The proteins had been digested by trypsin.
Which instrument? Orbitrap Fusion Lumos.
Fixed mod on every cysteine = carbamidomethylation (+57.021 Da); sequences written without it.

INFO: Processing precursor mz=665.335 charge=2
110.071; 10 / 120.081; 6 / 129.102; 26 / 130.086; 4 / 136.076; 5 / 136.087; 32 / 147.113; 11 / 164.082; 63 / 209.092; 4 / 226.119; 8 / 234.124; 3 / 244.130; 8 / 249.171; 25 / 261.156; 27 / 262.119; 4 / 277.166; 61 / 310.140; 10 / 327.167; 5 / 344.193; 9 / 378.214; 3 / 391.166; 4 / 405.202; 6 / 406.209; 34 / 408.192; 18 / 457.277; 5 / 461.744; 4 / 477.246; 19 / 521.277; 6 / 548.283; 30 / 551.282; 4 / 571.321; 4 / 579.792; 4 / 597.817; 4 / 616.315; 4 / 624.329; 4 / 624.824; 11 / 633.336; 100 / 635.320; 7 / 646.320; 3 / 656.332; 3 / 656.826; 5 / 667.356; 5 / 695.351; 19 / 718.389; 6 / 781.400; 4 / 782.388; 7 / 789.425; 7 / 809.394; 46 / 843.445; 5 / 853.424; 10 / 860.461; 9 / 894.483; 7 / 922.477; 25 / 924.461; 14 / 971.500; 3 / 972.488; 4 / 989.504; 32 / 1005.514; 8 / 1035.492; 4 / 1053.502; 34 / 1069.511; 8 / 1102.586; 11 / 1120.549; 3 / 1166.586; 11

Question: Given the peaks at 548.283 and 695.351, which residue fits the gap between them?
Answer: That is a gap of 147.068, so it matches phenylalanine (F) (residue mass 147.068).

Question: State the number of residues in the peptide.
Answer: Number of residues: 11.

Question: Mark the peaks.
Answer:
147.113,y1+ +K
261.156,y2+ +N
408.192,y3+ +M(ox)
521.277,y4+ +L
635.320,y5+ +N
782.388,y6+ +F
853.424,y7+ +A
924.461,y8+ +A
1053.502,y9+ +E
1166.586,y10+ +L
164.082,b1+ +(+26)-H
277.166,b2+ +L
406.209,b3+ +E
477.246,b4+ +A
548.283,b5+ +A
695.351,b6+ +F
809.394,b7+ +N
405.202,b7++
922.477,b8+ +L
461.744,b8++
1069.511,b9+ +M(ox)
129.102,y1-H2O+
130.086,y1-NH3+
244.130,y2-NH3+
344.193,y3-CH4SO+
391.166,y3-NH3+
457.277,y4-CH4SO+
571.321,y5-CH4SO+
718.389,y6-CH4SO+
789.425,y7-CH4SO+
860.461,y8-CH4SO+
989.504,y9-CH4SO+
1035.492,y9-H2O+
1102.586,y10-CH4SO+
1005.514,b9-CH4SO+
136.087,a1+
249.171,a2+
378.214,a3+
667.356,a6+
781.400,a7+
894.483,a8+
633.336,prec-CH4SO++
656.332,prec-H2O++
656.826,prec-NH3++
234.124,int. FN-CO
262.119,int. FN
110.071,immonium H
120.081,immonium F

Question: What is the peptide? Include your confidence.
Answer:
- (+26)-HLEAAFNLM(ox)NK	85%
- something else	15%

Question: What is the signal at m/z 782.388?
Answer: At m/z 782.388 the ion is y6+, which denotes the last 6 residues (FNLMNK), charge 1+.

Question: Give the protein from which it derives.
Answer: Alpha-glucosidase (CTM62_07370, A0A2D3L7L8), residues 445 to 455; number of other genes with the same peptide: 13.

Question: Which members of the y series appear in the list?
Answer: y1, y2, y3, y4, y5, y6, y7, y8, y9 and y10.

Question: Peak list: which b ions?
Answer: b1, b2, b3, b4, b5, b6, b7, b8 and b9.